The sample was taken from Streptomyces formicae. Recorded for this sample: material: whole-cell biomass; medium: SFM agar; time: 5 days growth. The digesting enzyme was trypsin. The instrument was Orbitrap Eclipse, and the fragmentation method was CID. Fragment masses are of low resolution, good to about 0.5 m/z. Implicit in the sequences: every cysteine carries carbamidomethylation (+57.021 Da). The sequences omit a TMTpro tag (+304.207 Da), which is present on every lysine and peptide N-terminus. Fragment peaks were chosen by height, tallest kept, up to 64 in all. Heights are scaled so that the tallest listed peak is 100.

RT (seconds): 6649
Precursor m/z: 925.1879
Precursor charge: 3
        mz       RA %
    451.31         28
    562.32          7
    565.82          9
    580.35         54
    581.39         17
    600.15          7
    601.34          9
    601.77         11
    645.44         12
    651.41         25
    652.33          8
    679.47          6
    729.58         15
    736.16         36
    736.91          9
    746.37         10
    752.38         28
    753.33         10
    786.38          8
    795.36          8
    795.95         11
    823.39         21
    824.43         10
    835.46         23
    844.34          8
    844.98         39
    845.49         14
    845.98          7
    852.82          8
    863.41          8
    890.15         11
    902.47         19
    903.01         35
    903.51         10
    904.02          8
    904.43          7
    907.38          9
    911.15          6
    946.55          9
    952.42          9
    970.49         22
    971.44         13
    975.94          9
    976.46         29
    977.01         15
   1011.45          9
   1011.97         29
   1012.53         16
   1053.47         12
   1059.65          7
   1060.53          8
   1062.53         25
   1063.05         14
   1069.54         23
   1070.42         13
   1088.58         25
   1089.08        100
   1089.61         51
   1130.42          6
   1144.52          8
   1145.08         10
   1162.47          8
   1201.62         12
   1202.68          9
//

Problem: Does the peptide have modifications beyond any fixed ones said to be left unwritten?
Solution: No, none.

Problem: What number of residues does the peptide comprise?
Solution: It has 21 residues.

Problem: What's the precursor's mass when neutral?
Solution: Computed: 2772.542 Da. Method: (m/z − 1.00728) × 3.

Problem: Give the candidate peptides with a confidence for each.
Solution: DVNLTVLAASSLTDVFATAEK [99%]

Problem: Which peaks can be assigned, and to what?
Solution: 451.31 [y1] | 580.35 [y2] | 651.41 [y3] | 752.38 [y4] | 823.39 [y5] | 970.49 [y6] | 1069.54 [y7] | 746.37 [b4] | 946.55 [b6] | 1059.65 [b7] | 1201.62 [b9] | 795.95 [b13^2] | 852.82 [b14^2] | 902.47 [b15^2] | 976.46 [b16^2] | 1011.97 [b17^2] | 562.32 [y2-H2O] | 679.47 [b11-H2O^2] | 736.16 [b12-H2O^2] | 1088.58 [b19-H2O^2] | 581.39 [y2 M+1] | 652.33 [y3 M+1] | 753.33 [y4 M+1] | 824.43 [y5 M+1] | 971.44 [y6 M+1] | 1070.42 [y7 M+1] | 1202.68 [b9 M+1]

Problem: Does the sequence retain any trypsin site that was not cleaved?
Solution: Zero.

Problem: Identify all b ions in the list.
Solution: b4, b6, b7, b9, b13, b14, b15, b16 and b17.

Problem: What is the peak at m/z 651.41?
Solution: The annotation at m/z 651.41 is y3, which stands for the last 3 residues (AEK), charge 1+.

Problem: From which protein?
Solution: Molybdenum ABC transporter, periplasmic molybdenum-binding protein ModA (KY5_2512c, A0A291Q6W7), residues 45 to 65.